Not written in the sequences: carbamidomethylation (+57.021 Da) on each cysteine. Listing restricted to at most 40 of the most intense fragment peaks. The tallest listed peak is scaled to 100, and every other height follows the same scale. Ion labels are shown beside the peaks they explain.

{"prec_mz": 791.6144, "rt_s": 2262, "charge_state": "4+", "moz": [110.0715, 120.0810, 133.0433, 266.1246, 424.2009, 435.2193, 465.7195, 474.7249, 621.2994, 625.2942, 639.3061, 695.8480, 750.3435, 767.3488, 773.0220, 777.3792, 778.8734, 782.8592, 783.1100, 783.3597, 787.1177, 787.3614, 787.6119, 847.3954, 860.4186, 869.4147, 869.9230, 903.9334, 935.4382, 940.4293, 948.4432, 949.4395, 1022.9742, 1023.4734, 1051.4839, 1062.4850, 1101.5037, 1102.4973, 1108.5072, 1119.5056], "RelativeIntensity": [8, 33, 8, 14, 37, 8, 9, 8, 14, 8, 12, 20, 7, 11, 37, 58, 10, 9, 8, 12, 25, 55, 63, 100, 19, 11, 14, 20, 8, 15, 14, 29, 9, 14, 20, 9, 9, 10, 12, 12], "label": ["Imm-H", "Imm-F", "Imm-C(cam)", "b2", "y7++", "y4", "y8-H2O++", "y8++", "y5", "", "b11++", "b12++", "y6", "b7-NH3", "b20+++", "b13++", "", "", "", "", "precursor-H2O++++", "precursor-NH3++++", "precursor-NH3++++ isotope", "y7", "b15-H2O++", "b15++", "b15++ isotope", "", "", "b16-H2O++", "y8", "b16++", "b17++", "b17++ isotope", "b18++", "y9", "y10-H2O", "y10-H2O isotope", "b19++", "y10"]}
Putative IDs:
  HQVFNASLQDHIYPSCFGNTPEWNSSK: 0.99
Mass error: +1.0 ppm
Matched intensity: 91%
Bonds covered: 13 of 26
Neutral mass: 3162.428 Da
Residues the ladder does not order: H1-Q2, V3-H11, P14-S15, N24-K27

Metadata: Recorded for this sample: run type: standard. The method of fragmentation was HCD. No biological sample was used; the peptides were synthesised.